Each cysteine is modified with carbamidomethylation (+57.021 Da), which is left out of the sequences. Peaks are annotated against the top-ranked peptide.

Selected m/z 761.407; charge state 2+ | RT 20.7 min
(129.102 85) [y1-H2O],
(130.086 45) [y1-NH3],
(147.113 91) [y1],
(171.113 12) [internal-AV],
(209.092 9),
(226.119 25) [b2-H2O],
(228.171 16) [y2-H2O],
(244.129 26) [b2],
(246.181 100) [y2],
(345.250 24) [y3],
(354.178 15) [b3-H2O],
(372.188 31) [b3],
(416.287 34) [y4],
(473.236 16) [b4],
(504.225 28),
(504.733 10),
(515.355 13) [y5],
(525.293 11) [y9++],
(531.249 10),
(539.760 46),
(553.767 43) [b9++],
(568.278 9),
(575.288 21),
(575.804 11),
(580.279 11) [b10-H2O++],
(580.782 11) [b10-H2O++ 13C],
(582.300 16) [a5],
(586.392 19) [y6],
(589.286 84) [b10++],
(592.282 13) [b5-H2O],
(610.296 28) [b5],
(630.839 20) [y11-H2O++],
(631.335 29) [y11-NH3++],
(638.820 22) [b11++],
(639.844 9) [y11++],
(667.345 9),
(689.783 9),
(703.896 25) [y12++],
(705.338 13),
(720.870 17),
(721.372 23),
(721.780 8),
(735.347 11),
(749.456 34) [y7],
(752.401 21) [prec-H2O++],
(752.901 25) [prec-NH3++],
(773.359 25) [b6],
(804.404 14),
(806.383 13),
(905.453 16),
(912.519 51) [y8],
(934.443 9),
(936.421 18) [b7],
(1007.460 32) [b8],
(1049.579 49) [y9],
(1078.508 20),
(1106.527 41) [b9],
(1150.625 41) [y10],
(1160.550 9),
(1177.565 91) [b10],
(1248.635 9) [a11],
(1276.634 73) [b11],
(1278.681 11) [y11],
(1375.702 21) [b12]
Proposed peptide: DKQTHYYAVAVVK
Certainty: 99%
Could also be: none
Modified residues: none
Theoretical neutral mass: 1520.7987 Da
Intensity explained: 82%
Bond coverage: 12 of 12
Measured neutral mass: 1520.799 Da
Stretches of unproven order: none

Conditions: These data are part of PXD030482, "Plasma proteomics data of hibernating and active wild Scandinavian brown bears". Organism(s): Ursus arctos arctos. EDTA plasma denatured with deoxycholate, reduced, alkylated, 50K MWCO filtration, permeate trypsin digested, StageTip desalted; nanoLC (C18, 60 min gradient) Q Exactive HF, data-dependent top-20 HCD, positive mode. Conditions of this sample: material: blood plasma (EDTA); extract: 50K MWCO filter permeate. The peptides come from proteins digested with trypsin. Acquisition: HCD on Q Exactive HF.